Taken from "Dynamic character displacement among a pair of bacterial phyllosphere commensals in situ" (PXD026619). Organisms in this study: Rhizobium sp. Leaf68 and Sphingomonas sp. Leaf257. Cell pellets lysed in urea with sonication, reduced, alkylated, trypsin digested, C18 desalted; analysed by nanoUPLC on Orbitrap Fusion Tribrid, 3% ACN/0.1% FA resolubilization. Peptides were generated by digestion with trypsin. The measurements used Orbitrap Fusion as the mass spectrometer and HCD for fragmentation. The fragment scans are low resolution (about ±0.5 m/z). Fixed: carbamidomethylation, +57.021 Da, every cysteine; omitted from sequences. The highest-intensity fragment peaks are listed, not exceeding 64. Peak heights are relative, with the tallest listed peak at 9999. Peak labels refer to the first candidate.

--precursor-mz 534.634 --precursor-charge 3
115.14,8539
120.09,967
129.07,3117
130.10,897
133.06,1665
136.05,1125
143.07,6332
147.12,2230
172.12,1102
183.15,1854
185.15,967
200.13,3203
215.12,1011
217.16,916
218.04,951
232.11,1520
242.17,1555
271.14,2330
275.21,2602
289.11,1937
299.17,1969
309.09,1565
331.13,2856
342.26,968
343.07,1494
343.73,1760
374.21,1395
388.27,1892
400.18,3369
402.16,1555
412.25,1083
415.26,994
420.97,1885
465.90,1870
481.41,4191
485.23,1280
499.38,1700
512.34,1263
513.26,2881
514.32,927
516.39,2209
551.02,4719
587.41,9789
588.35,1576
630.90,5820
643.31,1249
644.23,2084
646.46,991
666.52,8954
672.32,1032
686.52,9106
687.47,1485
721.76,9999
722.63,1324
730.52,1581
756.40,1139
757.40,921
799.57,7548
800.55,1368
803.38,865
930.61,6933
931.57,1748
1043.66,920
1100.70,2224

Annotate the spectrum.
y1 +K: 147.12
y2 +K: 275.21
y3 +I: 388.27
y4 +Q: 516.39
y5 +A: 587.41
y6 +V: 686.52
y6^2: 343.73
y7 +L: 799.57
y7^2: 400.18
y8 +M: 930.61
y8^2: 465.90
y9 +L: 1043.66
y10 +G: 1100.70
y10^2: 551.02
y11^2 +C: 630.90
y12^2 +A: 666.52
y13^2 +Q: 730.52
b2 +AA: 143.07
b3 +Q: 271.14
b4 +A: 342.26
b7 +CGL: 672.32
b8 +M: 803.38
b8^2: 402.16
y1-H2O: 129.07
b5-NH3: 485.23
a2: 115.14
y4-NH3 or b10-H2O^2: 499.38
y5 iso1: 588.35
y6 iso1: 687.47
y7 iso1: 800.55
y8 iso1: 931.57

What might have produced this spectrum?
AAQACGLMLVAQIKK, 99%

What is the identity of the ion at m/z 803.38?
The ion b8 gives the peak at m/z 803.38; it corresponds to the first 8 residues (AAQACGLM), charge 1+.

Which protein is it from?
RidA family protein (HKX05_11965, A0A7Y7QW69, Sphingomonas sanguinis), residues 66 to 80 (other genes whose proteins hold it: 3).

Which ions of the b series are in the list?
b2, b3, b4, b7 and b8.

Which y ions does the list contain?
y1, y2, y3, y4, y5, y6, y7, y8, y9, y10, y11, y12 and y13.